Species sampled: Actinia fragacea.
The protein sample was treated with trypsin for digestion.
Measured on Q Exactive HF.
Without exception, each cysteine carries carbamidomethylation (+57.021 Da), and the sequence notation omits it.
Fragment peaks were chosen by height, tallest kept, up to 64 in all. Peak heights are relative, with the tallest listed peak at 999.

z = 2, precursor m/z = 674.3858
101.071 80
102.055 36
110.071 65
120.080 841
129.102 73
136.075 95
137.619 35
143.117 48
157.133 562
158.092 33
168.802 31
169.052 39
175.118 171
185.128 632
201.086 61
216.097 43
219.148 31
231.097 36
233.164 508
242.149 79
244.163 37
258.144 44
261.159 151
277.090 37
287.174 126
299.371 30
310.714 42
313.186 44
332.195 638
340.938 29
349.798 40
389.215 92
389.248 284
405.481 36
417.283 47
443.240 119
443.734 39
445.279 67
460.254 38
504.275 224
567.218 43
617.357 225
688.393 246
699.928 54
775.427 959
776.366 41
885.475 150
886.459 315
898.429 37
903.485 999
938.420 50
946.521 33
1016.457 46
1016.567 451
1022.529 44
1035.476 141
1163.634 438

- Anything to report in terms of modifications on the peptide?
  No reportable modification.

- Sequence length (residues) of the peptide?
  The peptide has 12 residues.

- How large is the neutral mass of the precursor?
  (m/z − 1.00728) × 2 = 1346.757 Da.

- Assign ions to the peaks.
  175.118 = y1 +R, 389.248 = y3 +TL, 504.275 = y4 +D, 617.357 = y5 +I, 688.393 = y6 +A, 775.427 = y7 +S, 903.485 = y8 +Q, 1016.567 = y9 +I, 1163.634 = y10 +F, 185.128 = b2 +AI, 332.195 = b3 +F, 445.279 = b4 +I, 158.092 = y1-NH3, 885.475 = y8-H2O, 886.459 = y8-NH3, 443.240 = y8-H2O(2+), 443.734 = y8-NH3(2+), 157.133 = a2, 417.283 = a4, 216.097 = int QS, 233.164 = int IF-CO, 242.149 = int IQ, 261.159 = int IF, 389.215 = int FIQ, 101.071 = Q immonium, 120.080 = F immonium

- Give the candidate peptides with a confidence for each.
  AIFIQSAIDTLR
ID confidence: 0.99

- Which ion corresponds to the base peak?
  The ion y8 gives the peak at m/z 903.485; it corresponds to the last 8 residues (QSAIDTLR), charge 1+.